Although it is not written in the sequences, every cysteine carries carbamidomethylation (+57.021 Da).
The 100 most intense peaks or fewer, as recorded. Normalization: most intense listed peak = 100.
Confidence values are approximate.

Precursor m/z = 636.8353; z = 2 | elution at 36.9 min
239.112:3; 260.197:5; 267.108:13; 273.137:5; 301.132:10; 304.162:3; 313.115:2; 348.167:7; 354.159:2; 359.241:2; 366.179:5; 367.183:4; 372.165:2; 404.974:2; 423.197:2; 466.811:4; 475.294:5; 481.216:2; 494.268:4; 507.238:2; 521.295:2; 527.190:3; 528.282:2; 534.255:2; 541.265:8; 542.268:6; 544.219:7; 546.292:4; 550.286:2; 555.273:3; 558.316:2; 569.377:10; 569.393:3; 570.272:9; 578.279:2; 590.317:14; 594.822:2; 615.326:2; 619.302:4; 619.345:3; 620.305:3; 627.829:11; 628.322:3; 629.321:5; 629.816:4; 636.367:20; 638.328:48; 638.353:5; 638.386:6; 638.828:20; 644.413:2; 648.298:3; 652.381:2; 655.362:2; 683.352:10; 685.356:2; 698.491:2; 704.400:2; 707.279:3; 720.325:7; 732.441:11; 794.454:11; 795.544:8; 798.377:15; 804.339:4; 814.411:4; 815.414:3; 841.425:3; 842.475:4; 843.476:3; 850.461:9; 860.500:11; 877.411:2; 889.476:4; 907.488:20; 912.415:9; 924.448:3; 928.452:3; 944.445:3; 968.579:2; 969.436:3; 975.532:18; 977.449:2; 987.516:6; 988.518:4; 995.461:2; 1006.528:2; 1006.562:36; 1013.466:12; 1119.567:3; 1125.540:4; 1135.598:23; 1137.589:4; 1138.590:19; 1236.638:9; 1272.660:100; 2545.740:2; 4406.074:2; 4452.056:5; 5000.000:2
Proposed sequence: HEVGFIDNTLK
ID confidence: very high
Chemical formula: C57H89N15O18
Calculated monoisotopic mass: 1271.6510 Da
Error: +4.0 ppm
Backbone bonds with an ion: 9 of 10
Precursor neutral mass: 1271.656 Da
Order taken from the database: L10-K11
Fragment ions: 239.112 = a2 | 260.197 = y2 | 267.108 = b2 | 348.167 = b3-H2O | 366.179 = b3 | 423.197 = b4 | 475.294 = y4 | 507.238 = b9++ | 542.268 = a5 | 555.273 = b10-NH3++ | 570.272 = b5 | 590.317 = y5 | 627.829 = p-H2O++ | 628.322 = p-NH3++ | 683.352 = b6 | 798.377 = b7 | 850.461 = y7 | 889.476 = y8-H2O | 907.488 = y8 | 912.415 = b8 | 995.461 = b9-H2O | 1006.562 = y9 | 1013.466 = b9 | 1135.598 = y10 | 1272.660 = p

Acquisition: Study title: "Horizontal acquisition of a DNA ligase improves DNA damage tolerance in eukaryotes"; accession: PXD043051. The specimen is from Adineta vaga. Experimental condition: material: whole animal soluble protein extract. Protease used: trypsin. Mass spectrometer: timsTOF Pro.